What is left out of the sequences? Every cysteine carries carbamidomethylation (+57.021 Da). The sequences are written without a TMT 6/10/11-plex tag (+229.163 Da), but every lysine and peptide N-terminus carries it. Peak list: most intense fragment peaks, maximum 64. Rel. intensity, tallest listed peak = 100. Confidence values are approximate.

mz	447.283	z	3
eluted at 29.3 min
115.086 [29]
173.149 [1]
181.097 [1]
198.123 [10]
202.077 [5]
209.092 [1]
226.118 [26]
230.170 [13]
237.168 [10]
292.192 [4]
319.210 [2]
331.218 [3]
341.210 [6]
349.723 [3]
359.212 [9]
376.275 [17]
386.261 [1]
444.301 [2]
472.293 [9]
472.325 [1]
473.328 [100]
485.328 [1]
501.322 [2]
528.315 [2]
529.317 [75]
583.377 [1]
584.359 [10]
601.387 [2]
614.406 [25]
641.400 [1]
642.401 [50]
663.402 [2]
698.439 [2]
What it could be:
1. ELGIPQPK (99%)
Mods: only the fixed ones
Monoisotopic mass: 1338.8277 Da
Matched intensity: 88%
Bonds covered: 7 of 7
Precursor neutral mass: 1338.827 Da
Peptide ends: one end was not made by the enzyme
Stretches of unproven order: none
Fragment ions: 198.123 is internal PQ-CO; 226.118 is internal PQ; 230.170 is cleaved tag; 237.168 is y(2)++; 331.218 is a(1); 341.210 is y(4)-NH3++; 349.723 is y(4)++; 359.212 is b(1); 376.275 is y(1); 444.301 is a(2); 472.293 is b(2); 473.328 is y(2); 501.322 is a(3); 529.317 is b(3); 583.377 is y(3)-H2O; 584.359 is y(3)-NH3; 601.387 is y(3); 614.406 is a(4); 642.401 is b(4); 698.439 is y(4)

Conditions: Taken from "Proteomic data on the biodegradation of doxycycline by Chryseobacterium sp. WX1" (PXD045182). The sample under study is from Chryseobacterium sp. P567. Sample conditions: strain: WX1; material: cells; time: 24 h; medium: doxycycline degradation medium. The digest was prepared with trypsin. Tandem mass spectra were obtained on Orbitrap Exploris 480 by means of HCD fragmentation.